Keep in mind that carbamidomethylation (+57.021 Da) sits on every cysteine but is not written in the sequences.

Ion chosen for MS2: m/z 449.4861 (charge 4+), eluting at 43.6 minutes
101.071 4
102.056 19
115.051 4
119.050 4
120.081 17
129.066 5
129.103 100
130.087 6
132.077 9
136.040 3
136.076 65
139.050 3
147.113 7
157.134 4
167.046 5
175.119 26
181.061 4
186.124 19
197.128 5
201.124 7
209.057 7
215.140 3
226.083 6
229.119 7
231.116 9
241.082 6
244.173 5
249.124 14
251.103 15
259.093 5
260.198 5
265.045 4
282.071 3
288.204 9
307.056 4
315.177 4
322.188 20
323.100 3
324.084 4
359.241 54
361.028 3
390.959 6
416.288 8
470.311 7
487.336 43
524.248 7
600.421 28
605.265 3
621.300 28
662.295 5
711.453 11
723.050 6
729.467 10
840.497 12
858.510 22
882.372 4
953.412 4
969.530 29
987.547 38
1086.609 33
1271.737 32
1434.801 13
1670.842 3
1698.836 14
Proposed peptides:
#1 GRFEDGYGAVNNVGVIK	0.90
Chemical formula: C79H123N23O25
Precursor mass error: +5.1 ppm
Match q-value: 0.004
Neutral mass: 1793.915 Da
Annotated peaks: y1 (147.113), y2 (260.198), y4 (416.288), b5 (605.265), b6 (662.295), b8 (882.372), b9 (953.412), y1-H2O (129.103), y1-NH3 (130.087), imm(E) (102.056), imm(F) (120.081), imm(Y) (136.076)
Likely also present: NQDYGKVEEEIKAIR (4+), giving y1 (175.119), y2 (288.204), y3 (359.241), y4 (487.336), y5 (600.421), y6 (729.467), y7 (858.510), y8 (987.547), y11 (1271.737), y12 (1434.801)

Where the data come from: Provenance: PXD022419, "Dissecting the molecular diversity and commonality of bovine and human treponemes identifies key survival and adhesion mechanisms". Recorded for this sample: material: cell pellet. The proteins were cleaved with trypsin. These spectra were measured on Q Exactive.